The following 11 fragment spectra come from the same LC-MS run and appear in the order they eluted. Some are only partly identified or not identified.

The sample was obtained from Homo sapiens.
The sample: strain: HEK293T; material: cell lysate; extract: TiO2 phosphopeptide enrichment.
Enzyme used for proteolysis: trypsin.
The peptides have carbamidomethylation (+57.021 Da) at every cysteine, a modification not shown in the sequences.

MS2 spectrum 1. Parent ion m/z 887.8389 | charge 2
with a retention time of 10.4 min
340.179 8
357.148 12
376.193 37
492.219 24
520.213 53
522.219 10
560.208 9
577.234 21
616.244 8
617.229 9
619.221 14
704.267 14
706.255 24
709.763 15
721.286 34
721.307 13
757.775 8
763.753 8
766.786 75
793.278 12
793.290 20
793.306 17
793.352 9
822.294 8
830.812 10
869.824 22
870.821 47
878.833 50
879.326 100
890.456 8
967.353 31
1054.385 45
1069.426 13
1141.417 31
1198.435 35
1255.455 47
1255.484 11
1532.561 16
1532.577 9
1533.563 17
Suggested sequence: NQGGYGGSSSSSSY(ph)GSGR
Assignment confidence: secure, 99%
Ions assigned:
| m/z | ion |
|---|---|
| 376.193 | y4 |
| 619.221 | y5 |
| 706.255 | y6 |
| 793.290 | y7 |
| 967.353 | y9 |
| 1054.385 | y10 |
| 1141.417 | y11 |
| 1198.435 | y12 |
| 1255.455 | y13 |
| 709.763 | y14^2 |
| 1532.561 | y16 |
| 766.786 | y16^2 |
| 830.812 | y17^2 |
| 357.148 | b4 |
| 520.213 | b5 |
| 577.234 | b6 |
| 721.286 | b8 |
| 1069.426 | b12 |
| 757.775 | y16-H2O^2 |
| 822.294 | y17-NH3^2 |
| 560.208 | b6-NH3 |
| 616.244 | b7-H2O |
| 617.229 | b7-NH3 |
| 704.267 | b8-NH3 |
| 492.219 | a5 |
| 878.833 | p-H2O^2 |
| 879.326 | p-NH3^2 |
| 1533.563 | y16 isotope |

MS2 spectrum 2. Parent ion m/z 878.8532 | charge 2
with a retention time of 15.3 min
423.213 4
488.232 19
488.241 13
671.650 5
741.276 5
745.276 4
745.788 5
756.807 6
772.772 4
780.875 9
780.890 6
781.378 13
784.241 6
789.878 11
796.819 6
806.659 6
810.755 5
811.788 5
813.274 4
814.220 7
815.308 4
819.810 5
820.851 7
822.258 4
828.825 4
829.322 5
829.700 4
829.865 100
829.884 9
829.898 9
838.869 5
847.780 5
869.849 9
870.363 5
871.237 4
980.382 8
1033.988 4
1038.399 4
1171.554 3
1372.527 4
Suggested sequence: RVS(ph)RS(ph)SFSSDPDEK
Assignment confidence: outside chance, 10%
Alternatives: RVSRS(ph)SFSS(ph)DPDEK, outside chance, 10%; RVS(ph)RSSFSS(ph)DPDEK, outside chance, 10%; RVSRSSFS(ph)S(ph)DPDEK, outside chance, 10%
The fragments leave the site open.
Ions assigned for the first candidate:
| m/z | ion |
|---|---|
| 488.232 | y4 |
| 980.382 | b7 |
| 741.276 | b12^2 |
| 815.308 | b6-H2O |
| 756.807 | b13-H3PO4^2 |
| 829.865 | p-H3PO4^2 |
| 869.849 | p-H2O^2 |

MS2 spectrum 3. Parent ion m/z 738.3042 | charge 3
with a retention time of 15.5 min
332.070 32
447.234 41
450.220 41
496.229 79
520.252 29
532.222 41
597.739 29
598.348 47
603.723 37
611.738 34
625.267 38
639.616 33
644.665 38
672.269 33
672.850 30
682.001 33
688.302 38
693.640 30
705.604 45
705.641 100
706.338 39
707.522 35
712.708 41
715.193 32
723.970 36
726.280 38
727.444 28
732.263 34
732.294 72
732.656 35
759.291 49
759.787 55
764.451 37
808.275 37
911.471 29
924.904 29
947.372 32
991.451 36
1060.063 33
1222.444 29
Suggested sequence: T(ph)PSPKEEDEEPES(ph)PPEKK
Assignment confidence: uncertain, 40%
Alternatives: TPS(ph)PKEEDEEPES(ph)PPEKK, outside chance, 20%
The fragments leave the site open.
Ions assigned for the first candidate:
| m/z | ion |
|---|---|
| 598.348 | y5 |
| 991.451 | y8 |
| 496.229 | y8^2 |
| 625.267 | y10^2 |
| 1222.444 | b10 |
| 611.738 | b10^2 |
| 808.275 | b13^2 |
| 447.234 | y8-H3PO4^2 |
| 759.291 | b13-H3PO4^2 |
| 705.641 | p-H3PO4^3 |
| 732.294 | p-H2O^3 |
| 759.787 | b13-H3PO4^2 isotope |

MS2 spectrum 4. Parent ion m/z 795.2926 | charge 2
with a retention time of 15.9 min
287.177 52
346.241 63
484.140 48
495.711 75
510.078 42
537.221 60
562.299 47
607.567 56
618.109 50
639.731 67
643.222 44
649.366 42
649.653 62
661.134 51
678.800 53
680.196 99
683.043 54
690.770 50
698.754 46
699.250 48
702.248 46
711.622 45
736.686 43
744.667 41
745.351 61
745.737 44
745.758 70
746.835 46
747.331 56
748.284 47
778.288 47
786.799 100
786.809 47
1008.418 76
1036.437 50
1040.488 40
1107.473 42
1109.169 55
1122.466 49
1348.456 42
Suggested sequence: (pyro)-QEY(ph)VDY(ph)SESAKK
Assignment confidence: outside chance, 30%
Alternatives: (pyro)-QEY(ph)VDYSES(ph)AKK, outside chance, 20%; (pyro)-QEY(ph)VDYS(ph)ESAKK, outside chance, 5%
The fragments leave the site open.
Ions assigned for the first candidate:
| m/z | ion |
|---|---|
| 346.241 | y3 |
| 680.196 | b5-H2O |

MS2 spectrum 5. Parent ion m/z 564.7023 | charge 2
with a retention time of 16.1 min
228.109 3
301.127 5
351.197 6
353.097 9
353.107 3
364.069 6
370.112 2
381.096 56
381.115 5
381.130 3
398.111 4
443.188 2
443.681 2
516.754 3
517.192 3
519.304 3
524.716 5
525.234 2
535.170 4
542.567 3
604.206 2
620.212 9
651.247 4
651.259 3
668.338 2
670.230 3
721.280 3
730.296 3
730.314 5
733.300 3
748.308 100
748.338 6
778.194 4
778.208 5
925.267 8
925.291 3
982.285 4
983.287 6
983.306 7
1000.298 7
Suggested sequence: Y(ph)HPGY(ph)FGK
Assignment confidence: secure, 99%
Ions assigned:
| m/z | ion |
|---|---|
| 351.197 | y3 |
| 651.259 | y5 |
| 748.308 | y6 |
| 443.188 | y7^2 |
| 381.096 | b2 |
| 535.170 | b4 |
| 778.194 | b5 |
| 925.267 | b6 |
| 982.285 | b7 |
| 353.097 | a2 |
| 398.111 | internal PGY(ph) |

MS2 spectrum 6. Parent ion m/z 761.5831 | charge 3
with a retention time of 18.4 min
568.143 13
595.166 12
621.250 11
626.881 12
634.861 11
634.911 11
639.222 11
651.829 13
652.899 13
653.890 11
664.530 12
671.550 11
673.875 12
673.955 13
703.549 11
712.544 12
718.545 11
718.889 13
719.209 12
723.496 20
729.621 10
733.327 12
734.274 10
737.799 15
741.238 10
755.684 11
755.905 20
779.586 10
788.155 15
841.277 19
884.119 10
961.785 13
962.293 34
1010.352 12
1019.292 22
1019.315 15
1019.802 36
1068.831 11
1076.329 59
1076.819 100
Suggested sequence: KREDDDDDDDDDDDY(ph)DNL
Assignment confidence: uncertain, 60%
Ions assigned:
| m/z | ion |
|---|---|
| 718.889 | y17^3 |
| 961.785 | b15^2 |
| 1019.292 | b16^2 |
| 1076.329 | b17^2 |
| 1068.831 | y17-H2O^2 |
| 755.905 | p-NH3^3 |
| 1019.802 | b16^2 isotope |

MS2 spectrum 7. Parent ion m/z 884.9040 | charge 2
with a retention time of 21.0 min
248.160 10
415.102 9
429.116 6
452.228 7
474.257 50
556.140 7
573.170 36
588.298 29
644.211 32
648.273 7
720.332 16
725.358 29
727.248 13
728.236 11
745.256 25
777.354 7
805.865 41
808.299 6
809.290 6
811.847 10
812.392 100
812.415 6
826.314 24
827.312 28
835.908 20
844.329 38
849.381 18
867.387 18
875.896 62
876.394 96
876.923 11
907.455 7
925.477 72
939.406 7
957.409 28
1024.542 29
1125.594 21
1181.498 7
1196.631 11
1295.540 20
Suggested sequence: ASGNY(ph)ATVISHNPETK
Assignment confidence: secure, 99%
Ions assigned:
| m/z | ion |
|---|---|
| 248.160 | y2 |
| 474.257 | y4 |
| 588.298 | y5 |
| 725.358 | y6 |
| 812.392 | y7 |
| 925.477 | y8 |
| 1024.542 | y9 |
| 1125.594 | y10 |
| 1196.631 | y11 |
| 720.332 | y12^2 |
| 777.354 | y13^2 |
| 805.865 | y14^2 |
| 849.381 | y15^2 |
| 573.170 | b5 |
| 644.211 | b6 |
| 745.256 | b7 |
| 844.329 | b8 |
| 957.409 | b9 |
| 1181.498 | b11 |
| 1295.540 | b12 |
| 648.273 | b12^2 |
| 811.847 | b15^2 |
| 907.455 | y8-H2O |
| 556.140 | b5-NH3 |
| 727.248 | b7-H2O |
| 728.236 | b7-NH3 |
| 826.314 | b8-H2O |
| 939.406 | b9-H2O |
| 835.908 | p-H3PO4^2 |
| 875.896 | p-H2O^2 |
| 876.394 | p-NH3^2 |
| 415.102 | internal GNY(ph) |
| 429.116 | internal NY(ph)A |
| 452.228 | internal ISHN |

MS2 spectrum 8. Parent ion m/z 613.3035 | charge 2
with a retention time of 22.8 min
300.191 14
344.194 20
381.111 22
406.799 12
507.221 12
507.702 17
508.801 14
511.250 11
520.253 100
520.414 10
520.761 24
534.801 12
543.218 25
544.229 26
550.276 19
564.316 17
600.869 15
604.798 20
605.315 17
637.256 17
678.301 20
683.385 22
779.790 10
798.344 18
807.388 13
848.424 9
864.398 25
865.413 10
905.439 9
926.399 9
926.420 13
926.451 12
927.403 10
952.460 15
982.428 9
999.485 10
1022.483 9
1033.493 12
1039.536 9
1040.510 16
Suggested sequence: SVIY(ph)HALSQK
Assignment confidence: probable, 90%
Ions assigned:
| m/z | ion |
|---|---|
| 683.385 | y6 |
| 926.420 | y7 |
| 520.253 | y8^2 |
| 300.191 | b3 |
| 543.218 | b4 |
| 864.398 | b7 |
| 344.194 | y3-H2O |
| 1022.483 | y8-NH3 |
| 511.250 | y8-H2O^2 |
| 564.316 | p-H3PO4^2 |
| 604.798 | p-NH3^2 |

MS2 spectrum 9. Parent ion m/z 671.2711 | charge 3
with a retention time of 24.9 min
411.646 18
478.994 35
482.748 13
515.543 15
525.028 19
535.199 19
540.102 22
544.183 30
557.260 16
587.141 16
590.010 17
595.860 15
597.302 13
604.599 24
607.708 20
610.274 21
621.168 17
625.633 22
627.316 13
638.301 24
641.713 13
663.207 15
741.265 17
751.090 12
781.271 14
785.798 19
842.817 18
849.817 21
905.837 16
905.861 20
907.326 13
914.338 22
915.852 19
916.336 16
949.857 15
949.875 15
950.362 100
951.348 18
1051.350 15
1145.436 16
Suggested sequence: LAEQAERY(ph)DDMATCMK
Assignment confidence: probable, 90%
Ions assigned:
| m/z | ion |
|---|---|
| 610.274 | y5 |
| 607.708 | y9^2 |
| 785.798 | y12^2 |
| 849.817 | y13^2 |
| 914.338 | y14^2 |
| 949.857 | y15^2 |
| 741.265 | y11-H2O^2 |
| 905.837 | y14-NH3^2 |

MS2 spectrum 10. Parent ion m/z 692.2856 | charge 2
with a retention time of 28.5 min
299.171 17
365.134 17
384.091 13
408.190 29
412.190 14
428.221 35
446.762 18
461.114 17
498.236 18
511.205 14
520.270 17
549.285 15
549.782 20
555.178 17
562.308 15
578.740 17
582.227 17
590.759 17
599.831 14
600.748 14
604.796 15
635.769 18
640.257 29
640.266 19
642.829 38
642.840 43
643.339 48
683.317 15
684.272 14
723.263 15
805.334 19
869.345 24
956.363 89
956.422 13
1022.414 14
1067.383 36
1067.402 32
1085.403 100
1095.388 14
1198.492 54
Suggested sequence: NALESY(ph)AFNM(ox)K
Assignment confidence: probable, 90%
Ions assigned:
| m/z | ion |
|---|---|
| 408.190 | y3 |
| 956.363 | y7 |
| 1085.403 | y8 |
| 1198.492 | y9 |
| 299.171 | b3 |
| 428.221 | b4 |
| 805.334 | y6-CH4SO |
| 1067.383 | y8-H2O |

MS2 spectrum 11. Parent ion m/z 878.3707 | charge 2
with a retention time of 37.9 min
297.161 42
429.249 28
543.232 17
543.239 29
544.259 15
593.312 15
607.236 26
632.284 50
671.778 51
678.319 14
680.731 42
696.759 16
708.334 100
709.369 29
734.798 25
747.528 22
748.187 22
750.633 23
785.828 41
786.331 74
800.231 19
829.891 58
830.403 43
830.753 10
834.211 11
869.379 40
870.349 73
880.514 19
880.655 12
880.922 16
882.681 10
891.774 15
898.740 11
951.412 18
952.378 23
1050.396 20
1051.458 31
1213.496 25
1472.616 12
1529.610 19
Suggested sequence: NAVEEY(ph)VYDFRDR
Assignment confidence: favoured, 70%
Alternatives: NAVEEYVY(ph)DFRDR, outside chance, 20%
The fragments leave the site open.
Ions assigned for the first candidate:
| m/z | ion |
|---|---|
| 593.312 | y4 |
| 708.334 | y5 |
| 1213.496 | y8 |
| 671.778 | y9^2 |
| 785.828 | y11^2 |
| 543.239 | b5 |
| 786.331 | y11^2 isotope |